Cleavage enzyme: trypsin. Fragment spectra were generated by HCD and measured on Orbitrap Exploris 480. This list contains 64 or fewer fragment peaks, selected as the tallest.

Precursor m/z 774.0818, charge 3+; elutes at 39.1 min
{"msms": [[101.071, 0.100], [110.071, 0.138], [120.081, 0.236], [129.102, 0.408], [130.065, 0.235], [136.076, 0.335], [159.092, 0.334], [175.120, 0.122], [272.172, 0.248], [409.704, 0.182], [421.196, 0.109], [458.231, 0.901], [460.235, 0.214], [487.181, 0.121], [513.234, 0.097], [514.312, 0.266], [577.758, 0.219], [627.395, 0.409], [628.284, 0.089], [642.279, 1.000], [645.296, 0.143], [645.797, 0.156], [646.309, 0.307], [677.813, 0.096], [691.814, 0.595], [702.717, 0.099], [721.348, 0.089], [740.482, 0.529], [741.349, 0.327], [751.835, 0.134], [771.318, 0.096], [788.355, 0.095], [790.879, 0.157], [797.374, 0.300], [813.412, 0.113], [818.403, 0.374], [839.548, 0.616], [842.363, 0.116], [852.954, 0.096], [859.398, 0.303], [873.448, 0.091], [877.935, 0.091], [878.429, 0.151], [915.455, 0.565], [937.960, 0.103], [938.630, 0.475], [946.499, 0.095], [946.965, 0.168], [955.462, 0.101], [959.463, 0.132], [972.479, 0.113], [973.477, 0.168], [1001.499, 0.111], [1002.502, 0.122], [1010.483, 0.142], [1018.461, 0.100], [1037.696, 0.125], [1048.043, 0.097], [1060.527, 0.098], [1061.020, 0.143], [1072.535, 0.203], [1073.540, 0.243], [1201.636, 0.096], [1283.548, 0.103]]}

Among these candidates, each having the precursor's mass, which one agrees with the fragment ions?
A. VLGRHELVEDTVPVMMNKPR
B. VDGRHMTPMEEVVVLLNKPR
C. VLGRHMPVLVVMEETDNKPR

Answer: B

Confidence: very high, 99%
Marked peaks:
110.07: imm. H
175.12: y1
272.17: y2
513.23: b9²⁺
514.31: y4
577.76: b10²⁺
627.40: y5
642.28: b11²⁺
691.81: b12²⁺
702.72: y18³⁺
740.48: y6
741.35: b13²⁺
790.88: b14²⁺
797.37: b7
839.55: y7
1037.70: y9
1283.55: b11
Looks chimeric with: QTGRSEEAITTYENYFKAQNLWGMPR, charge 4, m/z 773.38; its peaks: y4 460.24, b7 788.36, b8 859.40, b9 972.48, y8 1001.50, y9 1072.54